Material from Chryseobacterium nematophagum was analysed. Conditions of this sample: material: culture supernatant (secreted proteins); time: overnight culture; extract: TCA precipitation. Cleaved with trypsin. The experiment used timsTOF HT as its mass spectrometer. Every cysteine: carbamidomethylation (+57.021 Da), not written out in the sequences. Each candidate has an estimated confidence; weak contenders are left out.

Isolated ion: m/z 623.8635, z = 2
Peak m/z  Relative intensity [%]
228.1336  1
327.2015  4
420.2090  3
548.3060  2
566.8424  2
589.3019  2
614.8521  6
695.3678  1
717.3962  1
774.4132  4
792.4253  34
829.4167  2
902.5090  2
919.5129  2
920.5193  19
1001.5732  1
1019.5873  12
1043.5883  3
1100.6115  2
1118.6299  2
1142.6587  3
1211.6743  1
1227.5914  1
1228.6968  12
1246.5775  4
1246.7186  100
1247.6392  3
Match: NLVKPFKSEGK
Chance of being right: 0.99
Lower-ranked matches: n/a
Modifications: none | Elemental formula: C57H95N15O16 | Theoretical neutral mass: 1245.7081 Da | Backbone bonds with an ion: 9 of 10 | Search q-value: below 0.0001 | Precursor neutral mass: 1245.712 Da | Order not fixed by the main ion series: S8-E9
Identified fragments: {"420.2090": "y4", "548.3060": "y5", "695.3678": "y6", "792.4253": "y7", "920.5193": "y8", "1019.5873": "y9", "566.8424": "y10(2+)", "228.1336": "b2", "327.2015": "b3", "1043.5883": "b9", "1100.6115": "b10", "774.4132": "y7-H2O", "902.5090": "y8-H2O", "1001.5732": "y9-H2O", "614.8521": "p-H2O(2+)", "1246.7186": "p", "589.3019": "internal PFKSE"}